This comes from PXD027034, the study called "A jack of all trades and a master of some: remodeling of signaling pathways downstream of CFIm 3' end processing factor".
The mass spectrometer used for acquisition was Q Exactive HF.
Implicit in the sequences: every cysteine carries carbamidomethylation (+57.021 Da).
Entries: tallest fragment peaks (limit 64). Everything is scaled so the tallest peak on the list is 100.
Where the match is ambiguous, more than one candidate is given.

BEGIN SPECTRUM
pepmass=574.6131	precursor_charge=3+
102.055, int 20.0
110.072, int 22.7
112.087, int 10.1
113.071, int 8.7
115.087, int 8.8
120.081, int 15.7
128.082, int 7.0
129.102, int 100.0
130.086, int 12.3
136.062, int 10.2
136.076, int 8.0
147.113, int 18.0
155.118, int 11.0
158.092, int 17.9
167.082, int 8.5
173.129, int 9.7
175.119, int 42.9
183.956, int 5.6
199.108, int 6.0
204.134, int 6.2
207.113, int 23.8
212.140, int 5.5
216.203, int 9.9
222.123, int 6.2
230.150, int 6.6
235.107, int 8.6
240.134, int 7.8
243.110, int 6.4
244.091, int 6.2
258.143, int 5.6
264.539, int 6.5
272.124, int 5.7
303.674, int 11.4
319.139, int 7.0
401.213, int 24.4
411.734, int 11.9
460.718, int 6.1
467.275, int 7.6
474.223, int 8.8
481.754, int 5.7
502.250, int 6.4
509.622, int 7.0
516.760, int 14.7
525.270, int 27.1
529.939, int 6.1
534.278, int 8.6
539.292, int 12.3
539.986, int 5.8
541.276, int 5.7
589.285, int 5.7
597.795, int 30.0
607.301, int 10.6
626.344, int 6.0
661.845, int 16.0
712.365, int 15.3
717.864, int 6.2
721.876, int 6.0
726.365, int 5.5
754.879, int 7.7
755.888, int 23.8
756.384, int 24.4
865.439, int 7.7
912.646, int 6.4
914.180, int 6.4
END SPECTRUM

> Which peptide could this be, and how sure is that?
1. ISTKNEEPVRS[Phospho]PER (99%)

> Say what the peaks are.
- 102.055: immonium E
- 112.087: immonium R-NH3
- 158.092: y1-NH3
- 173.129: a2
- 175.119: y1
- 401.213: y3
- 411.734: y7-H3PO4(2+)
- 460.718: y7(2+)
- 474.223: y11(3+)
- 597.795: y10-H3PO4(2+)
- 626.344: y5-H3PO4
- 661.845: y11-H3PO4(2+)
- 712.365: y12-H3PO4(2+)
- 755.888: y13-H3PO4(2+)
- 756.384: y13-H3PO4(2+)+i